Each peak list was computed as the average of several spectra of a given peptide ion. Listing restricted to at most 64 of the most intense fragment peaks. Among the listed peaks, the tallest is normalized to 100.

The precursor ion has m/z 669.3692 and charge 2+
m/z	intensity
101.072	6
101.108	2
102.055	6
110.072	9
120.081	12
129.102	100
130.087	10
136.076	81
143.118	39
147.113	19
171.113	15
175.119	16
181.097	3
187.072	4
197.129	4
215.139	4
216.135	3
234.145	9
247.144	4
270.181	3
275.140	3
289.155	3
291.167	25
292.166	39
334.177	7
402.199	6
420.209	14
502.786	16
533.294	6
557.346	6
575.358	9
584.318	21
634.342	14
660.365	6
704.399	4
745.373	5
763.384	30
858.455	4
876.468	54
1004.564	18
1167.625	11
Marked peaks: y1 (147.113); y2 (234.145); y3 (291.167); y4 (420.209); y5 (533.294); y6 (634.342); y7 (763.384); y8 (876.468); y9 (1004.564); y9(2+) (502.786); y10 (1167.625); y10(2+) (584.318); b2 (171.113); b3 (334.177); b5 (575.358); b6 (704.399); y1-H2O (129.102); y1-NH3 (130.087); y2-H2O (216.135); y4-H2O (402.199); y7-H2O (745.373); y8-H2O (858.455); b5-H2O (557.346); a2 (143.118); prec-H2O(2+) (660.365); int(EG) (187.072); int(TI-H2O) (197.129); int(TI) (215.139); int(YK) (292.166); imm(K) (101.108); imm(E) (102.055); imm(Y) (136.076)
Call: GIYKLETIEGSK, 0.80; GIYKLETLEGSK, 0.20

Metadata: This sample is of Escherichia coli origin. Fragmentation used: HCD.